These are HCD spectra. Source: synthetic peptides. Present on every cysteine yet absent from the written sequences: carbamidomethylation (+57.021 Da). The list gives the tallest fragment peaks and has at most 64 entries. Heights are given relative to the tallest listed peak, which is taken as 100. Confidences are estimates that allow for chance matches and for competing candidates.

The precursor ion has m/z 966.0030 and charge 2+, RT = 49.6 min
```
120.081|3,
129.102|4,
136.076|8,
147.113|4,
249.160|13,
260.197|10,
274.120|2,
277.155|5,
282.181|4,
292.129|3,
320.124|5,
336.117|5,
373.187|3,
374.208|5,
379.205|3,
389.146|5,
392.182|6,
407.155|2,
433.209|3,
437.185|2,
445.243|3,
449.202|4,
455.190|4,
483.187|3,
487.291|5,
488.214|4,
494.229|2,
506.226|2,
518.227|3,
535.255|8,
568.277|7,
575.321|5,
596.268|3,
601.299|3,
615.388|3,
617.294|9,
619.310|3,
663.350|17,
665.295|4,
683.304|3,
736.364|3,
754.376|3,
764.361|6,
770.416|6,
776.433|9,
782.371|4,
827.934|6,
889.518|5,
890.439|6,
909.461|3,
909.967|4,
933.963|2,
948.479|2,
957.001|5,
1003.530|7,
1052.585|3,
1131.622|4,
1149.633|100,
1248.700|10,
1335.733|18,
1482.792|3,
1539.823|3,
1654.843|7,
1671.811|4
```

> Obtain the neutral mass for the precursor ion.
1929.991 Da. Working: subtract the proton mass 1.00728 from the m/z, then multiply by 2.

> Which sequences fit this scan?
LYDGFSVPYLIKCDLK (99%)

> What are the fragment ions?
{"120.081": "immonium F", "129.102": "y(1)-18", "136.076": "immonium Y", "147.113": "y(1)", "249.160": "a(2)", "260.197": "y(2)", "274.120": "internal GFS-18", "277.155": "b(2)", "292.129": "internal GFS", "320.124": "internal DGF", "336.117": "internal YDG", "374.208": "internal PYL", "389.146": "internal CDL", "392.182": "b(3)", "407.155": "internal DGFS", "449.202": "b(4)", "483.187": "internal YDGF", "487.291": "internal PYLI", "518.227": "y(4)-17", "535.255": "y(4)", "568.277": "a(5)", "575.321": "y(9)^2", "596.268": "b(5)", "615.388": "internal PYLIK", "663.350": "y(5)", "665.295": "b(6)-18", "683.304": "b(6)", "754.376": "a(7)", "764.361": "b(7)-18", "770.416": "y(13)^2", "776.433": "y(6)", "782.371": "b(7)", "827.934": "y(14)^2", "889.518": "y(7)", "909.461": "y(15)^2", "909.967": "y(15)^2+i", "957.001": "prec-18^2", "1052.585": "y(8)", "1131.622": "y(9)-18", "1149.633": "y(9)", "1248.700": "y(10)", "1335.733": "y(11)", "1482.792": "y(12)", "1539.823": "y(13)", "1654.843": "y(14)", "1671.811": "b(14)"}

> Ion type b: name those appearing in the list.
b2, b3, b4, b5, b6, b7 and b14.

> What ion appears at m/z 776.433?
It is y(6) at m/z 776.433: the last 6 residues (IKCDLK), charge 1+.